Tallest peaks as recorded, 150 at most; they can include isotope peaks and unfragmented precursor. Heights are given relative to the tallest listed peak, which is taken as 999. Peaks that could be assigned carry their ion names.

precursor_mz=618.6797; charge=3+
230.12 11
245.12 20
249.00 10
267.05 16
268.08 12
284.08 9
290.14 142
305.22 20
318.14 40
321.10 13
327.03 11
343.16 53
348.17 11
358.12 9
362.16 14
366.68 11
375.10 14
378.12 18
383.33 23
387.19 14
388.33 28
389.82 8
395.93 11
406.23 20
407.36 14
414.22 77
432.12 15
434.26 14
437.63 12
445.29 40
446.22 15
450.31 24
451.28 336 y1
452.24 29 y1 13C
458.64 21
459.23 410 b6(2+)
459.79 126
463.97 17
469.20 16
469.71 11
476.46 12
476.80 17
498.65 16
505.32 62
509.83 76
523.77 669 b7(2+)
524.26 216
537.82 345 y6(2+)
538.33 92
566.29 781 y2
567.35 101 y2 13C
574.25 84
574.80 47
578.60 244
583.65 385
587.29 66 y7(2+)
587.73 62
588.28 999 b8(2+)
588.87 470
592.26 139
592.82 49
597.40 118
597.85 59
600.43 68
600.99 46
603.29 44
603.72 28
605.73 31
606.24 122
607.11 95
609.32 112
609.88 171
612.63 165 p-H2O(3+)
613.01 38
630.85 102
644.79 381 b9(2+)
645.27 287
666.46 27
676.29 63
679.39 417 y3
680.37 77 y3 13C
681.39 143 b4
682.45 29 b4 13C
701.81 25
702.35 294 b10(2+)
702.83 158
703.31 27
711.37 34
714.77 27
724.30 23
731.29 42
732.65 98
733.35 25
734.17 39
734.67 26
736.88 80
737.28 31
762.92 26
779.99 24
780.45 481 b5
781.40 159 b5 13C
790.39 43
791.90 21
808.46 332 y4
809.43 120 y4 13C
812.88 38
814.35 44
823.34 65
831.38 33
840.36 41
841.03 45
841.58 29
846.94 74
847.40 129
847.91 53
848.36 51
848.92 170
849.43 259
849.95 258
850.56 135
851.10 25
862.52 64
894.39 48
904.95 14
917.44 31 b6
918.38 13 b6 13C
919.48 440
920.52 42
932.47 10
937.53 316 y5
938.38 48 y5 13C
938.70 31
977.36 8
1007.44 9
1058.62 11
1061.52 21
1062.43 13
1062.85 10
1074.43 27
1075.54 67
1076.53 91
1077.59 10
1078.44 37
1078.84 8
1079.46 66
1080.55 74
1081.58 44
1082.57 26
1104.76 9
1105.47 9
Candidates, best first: {"[TMTpro]-GVGYVHEEIDK[TMTpro]": "confident, 99%"}
Mods: a TMTpro tag on the N-terminus and a TMTpro tag on K11; Chemical formula: C71[13C]14H134N16[15N]4O25; Monoisotopic mass: 1853.0180 Da; Error: -0.4 ppm; Explained intensity: 47%; Bond coverage: 7 of 10; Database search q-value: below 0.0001; Protein: Enoyl-CoA hydratase / 3-hydroxyacyl-CoA dehydrogenase / 3-hydroxybutyryl-CoA epimerase (KY5_6197c, A0A291QIE8); Species: Streptomyces formicae; Measured neutral mass: 1853.017 Da; Order not fixed by the main ion series: G1-Y4

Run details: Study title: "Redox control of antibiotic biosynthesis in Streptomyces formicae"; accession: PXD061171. The analysed material came from Streptomyces formicae. The sample: material: whole-cell biomass; medium: SFM agar; time: 5 days growth. The proteins underwent trypsin digestion. How were the spectra acquired? On Orbitrap Eclipse, using CID. The fragment scans are low resolution (about ±0.5 m/z).